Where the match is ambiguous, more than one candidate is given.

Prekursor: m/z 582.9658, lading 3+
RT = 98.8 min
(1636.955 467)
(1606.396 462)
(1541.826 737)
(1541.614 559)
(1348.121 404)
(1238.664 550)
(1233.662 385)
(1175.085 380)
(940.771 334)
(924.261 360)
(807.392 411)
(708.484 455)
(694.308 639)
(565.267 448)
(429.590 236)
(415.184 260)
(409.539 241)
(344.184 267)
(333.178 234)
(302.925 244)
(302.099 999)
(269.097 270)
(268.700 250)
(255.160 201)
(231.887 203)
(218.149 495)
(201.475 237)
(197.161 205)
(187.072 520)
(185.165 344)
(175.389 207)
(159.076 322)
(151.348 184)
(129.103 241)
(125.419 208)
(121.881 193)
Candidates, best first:
1) DADIIVEAILETMDAK (prob. 0.99)
PTMs: none
Chemical formula: C75H127N17O28S
Precursor mass error: -0.1 ppm
Observed mass: 1745.876 Da
Marked peaks:
b3	302.10
y6	694.31
b2	187.07
y2	218.15
y5	565.27
y7	807.39
a2	159.08
int LET	344.18
b4	415.18
y1-H2O	129.10
y3	333.18

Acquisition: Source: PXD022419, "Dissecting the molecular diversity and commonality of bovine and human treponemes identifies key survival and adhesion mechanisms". Sample details: organism: Treponema phagedenis; material: cell pellet. Cleavage enzyme: trypsin. Data were collected on Q Exactive.